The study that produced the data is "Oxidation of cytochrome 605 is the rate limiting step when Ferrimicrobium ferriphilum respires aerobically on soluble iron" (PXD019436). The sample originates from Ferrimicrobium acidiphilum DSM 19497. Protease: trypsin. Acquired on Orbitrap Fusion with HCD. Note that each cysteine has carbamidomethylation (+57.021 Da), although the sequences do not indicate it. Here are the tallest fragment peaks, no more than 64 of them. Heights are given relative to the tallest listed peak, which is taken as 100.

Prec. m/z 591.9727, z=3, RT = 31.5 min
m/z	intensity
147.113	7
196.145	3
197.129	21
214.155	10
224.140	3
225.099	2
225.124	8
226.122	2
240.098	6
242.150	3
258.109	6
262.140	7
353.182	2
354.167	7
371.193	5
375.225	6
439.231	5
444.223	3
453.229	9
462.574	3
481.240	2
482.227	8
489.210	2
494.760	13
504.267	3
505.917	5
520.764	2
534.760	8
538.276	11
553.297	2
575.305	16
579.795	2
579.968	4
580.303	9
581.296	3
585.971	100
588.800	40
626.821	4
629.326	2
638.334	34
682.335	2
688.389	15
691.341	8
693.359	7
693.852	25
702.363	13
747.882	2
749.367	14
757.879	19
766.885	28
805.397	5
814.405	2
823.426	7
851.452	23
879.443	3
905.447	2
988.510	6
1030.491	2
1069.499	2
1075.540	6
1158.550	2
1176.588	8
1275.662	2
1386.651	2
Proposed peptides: {"QLEQVTSHYIAELDK": 0.99}
Molecular formula: C78H124N20O27; Calculated monoisotopic mass: 1772.8945 Da; Intensity explained: 86%; Bond coverage: 14 of 14; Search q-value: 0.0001; Measured neutral mass: 1772.896 Da; Residues whose order the peaks leave open: none
Peak labels: y(1) (147.113), a(2) (214.155), b(2)-H2O (224.140), int SH (225.099), b(2)-NH3 (225.124), int EQ-H2O (240.098), b(2) (242.150), int EQ (258.109), y(2) (262.140), b(3)-H2O (353.182), b(3)-NH3 (354.167), b(3) (371.193), y(3) (375.225), b(8)-H2O++ (453.229), b(4)-H2O (481.240), b(4)-NH3 (482.227), int TSHY (489.210), y(8)++ (494.760), y(4) (504.267), b(9)-H2O++ (534.760), y(9)++ (538.276), y(5) (575.305), y(10)-H2O++ (579.795), b(5)-NH3 (581.296), precursor-H2O+++ (585.971), y(10)++ (588.800), b(11)-H2O++ (626.821), y(11)-H2O++ (629.326), y(11)++ (638.334), b(6)-NH3 (682.335), y(6) (688.389), b(12)-H2O++ (691.341), y(12)-H2O++ (693.359), y(12)-NH3++ (693.852), y(12)++ (702.363), b(13)-H2O++ (747.882), y(13)-H2O++ (757.879), y(13)++ (766.885), b(14)-H2O++ (805.397), b(14)++ (814.405), y(14)++ (823.426), y(7) (851.452), b(8)-H2O (905.447), y(8) (988.510), b(9)-NH3 (1069.499), y(9) (1075.540), y(10) (1176.588), y(11) (1275.662)